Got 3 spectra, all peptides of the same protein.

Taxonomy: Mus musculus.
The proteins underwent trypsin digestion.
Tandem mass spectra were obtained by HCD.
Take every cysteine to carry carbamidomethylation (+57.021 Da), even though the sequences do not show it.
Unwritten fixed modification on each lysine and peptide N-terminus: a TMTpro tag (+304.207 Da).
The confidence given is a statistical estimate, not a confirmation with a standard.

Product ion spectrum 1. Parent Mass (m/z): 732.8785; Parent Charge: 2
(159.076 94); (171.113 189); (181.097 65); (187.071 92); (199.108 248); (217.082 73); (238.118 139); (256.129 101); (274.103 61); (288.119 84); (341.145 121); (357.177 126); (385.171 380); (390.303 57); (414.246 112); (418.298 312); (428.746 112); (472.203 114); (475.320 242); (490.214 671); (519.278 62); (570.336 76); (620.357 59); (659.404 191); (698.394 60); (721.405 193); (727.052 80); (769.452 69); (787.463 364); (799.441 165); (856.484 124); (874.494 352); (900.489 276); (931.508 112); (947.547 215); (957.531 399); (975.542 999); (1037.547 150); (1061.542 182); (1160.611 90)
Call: LGPSQSTPTGES
Confidence: confident, 99%
Next best: n/a
Fragment assignments:
* 975.542 = b(7)
* 490.214 = y(5)
* 957.531 = b(7)-H2O
* 385.171 = int. PTGE
* 787.463 = b(5)
* 874.494 = b(6)
* 418.298 = b(1)
* 199.108 = int. TP
* 475.320 = b(2)
* 947.547 = a(7)
* 659.404 = b(4)
* 171.113 = int. TP-CO
* 238.118 = int. PTG-H2O
* 357.177 = int. TPTG
* 856.484 = b(6)-H2O
* 472.203 = y(5)-H2O
* 256.129 = int. PTG
* 159.076 = int. TG
* 187.071 = int. GE
* 288.119 = int. TGE
* 217.082 = y(2)-H2O
* 769.452 = b(5)-H2O
* 181.097 = int. TP-H2O
* 274.103 = y(3)-H2O
* 390.303 = a(1)

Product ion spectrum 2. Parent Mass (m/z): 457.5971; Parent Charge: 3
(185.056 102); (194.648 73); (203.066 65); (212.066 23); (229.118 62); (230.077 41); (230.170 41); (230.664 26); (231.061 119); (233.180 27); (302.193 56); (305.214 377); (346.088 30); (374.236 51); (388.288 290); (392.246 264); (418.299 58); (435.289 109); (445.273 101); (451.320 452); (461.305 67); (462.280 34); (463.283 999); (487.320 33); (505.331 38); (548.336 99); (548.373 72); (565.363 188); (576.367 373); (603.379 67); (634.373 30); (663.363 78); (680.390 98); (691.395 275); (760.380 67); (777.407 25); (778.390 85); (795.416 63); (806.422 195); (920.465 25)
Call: SALDDNK
Confidence: confident, 99%
Next best: n/a
Fragment assignments:
* 463.283 = b(2)
* 451.320 = y(1)
* 305.214 = tag ion
* 576.367 = b(3)
* 691.395 = b(4)
* 392.246 = b(1)
* 806.422 = b(5)
* 565.363 = y(2)
* 231.061 = int. DD
* 435.289 = a(2)
* 445.273 = b(2)-H2O
* 548.336 = y(2)-NH3
* 680.390 = y(3)
* 778.390 = y(4)-NH3
* 663.363 = y(3)-NH3
* 548.373 = a(3)
* 203.066 = int. DD-CO
* 795.416 = y(4)
* 229.118 = int. LD
* 230.077 = int. DN
* 920.465 = b(6)
* 777.407 = y(4)-H2O

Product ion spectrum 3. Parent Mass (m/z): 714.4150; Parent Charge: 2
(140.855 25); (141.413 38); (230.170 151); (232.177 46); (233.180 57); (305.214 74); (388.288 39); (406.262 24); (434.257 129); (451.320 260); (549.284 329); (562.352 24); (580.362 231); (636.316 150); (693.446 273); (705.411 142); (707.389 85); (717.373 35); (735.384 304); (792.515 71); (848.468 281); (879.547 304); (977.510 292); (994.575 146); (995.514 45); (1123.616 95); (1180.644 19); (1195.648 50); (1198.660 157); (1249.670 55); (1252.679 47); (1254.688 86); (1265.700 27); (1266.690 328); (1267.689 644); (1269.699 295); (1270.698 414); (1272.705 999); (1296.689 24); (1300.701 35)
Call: EDSVIEK
Confidence: confident, 99%
Next best: n/a
Fragment assignments:
* 549.284 = b(2)
* 879.547 = y(5)
* 735.384 = b(4)
* 977.510 = b(6)
* 848.468 = b(5)
* 693.446 = y(3)
* 451.320 = y(1)
* 580.362 = y(2)
* 636.316 = b(3)
* 994.575 = y(6)
* 705.411 = p-H2O^2
* 434.257 = b(1)
* 707.389 = a(4)
* 305.214 = tag ion
* 792.515 = y(4)
* 717.373 = b(4)-H2O
* 406.262 = a(1)
* 562.352 = y(2)-H2O

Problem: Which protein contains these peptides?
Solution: Mitochondrial proton/calcium exchanger protein (Letm1, Q9Z2I0).

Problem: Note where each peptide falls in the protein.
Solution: EDSVIEK (115-121), LGPSQSTPTGES (634-645), SALDDNK (672-678).

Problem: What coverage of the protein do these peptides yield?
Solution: The protein has 738 residues and they cover 26 of them (4%).